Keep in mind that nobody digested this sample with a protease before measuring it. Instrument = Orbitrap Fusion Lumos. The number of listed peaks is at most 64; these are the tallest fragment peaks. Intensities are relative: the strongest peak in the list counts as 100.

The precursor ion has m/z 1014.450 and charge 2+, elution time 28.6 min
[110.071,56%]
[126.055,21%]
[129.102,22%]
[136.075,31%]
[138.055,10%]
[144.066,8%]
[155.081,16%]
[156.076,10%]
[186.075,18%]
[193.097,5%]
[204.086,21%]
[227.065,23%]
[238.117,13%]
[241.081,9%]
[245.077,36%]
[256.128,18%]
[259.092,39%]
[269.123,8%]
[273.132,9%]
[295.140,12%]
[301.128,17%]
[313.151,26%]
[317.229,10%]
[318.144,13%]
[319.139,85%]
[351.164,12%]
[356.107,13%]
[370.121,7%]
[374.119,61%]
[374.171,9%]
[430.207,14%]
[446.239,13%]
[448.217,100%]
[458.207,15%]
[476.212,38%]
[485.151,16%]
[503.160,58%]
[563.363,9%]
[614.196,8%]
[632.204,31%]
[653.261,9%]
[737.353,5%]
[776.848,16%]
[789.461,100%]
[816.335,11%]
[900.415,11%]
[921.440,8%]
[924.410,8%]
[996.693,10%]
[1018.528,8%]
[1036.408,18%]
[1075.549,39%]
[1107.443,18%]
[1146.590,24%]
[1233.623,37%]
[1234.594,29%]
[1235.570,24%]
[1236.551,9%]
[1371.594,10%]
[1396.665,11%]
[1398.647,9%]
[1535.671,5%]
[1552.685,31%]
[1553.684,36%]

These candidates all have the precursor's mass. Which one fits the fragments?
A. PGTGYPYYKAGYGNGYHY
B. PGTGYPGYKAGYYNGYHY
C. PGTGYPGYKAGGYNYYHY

PGTGYPGYKAGYYNGYHY, labeled B. Matched ions (b and y): 8 for A, 13 for B and 11 for C.

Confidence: very strong
Peaks accounted for:
110.071 imm H
136.075 imm Y
155.081 b2
238.117 b3-H2O
256.128 b3
295.140 b4-H2O
301.128 y2-H2O
313.151 b4
318.144 int GYP
319.139 y2
446.239 int PGYK
448.217 a5
458.207 b5-H2O
476.212 b5
653.261 y5
776.848 y13²⁺
816.335 y6
921.440 b9
1036.408 y8
1107.443 y9
1235.570 y10
1535.671 y13-NH3
1552.685 y13
1553.684 y13 isotope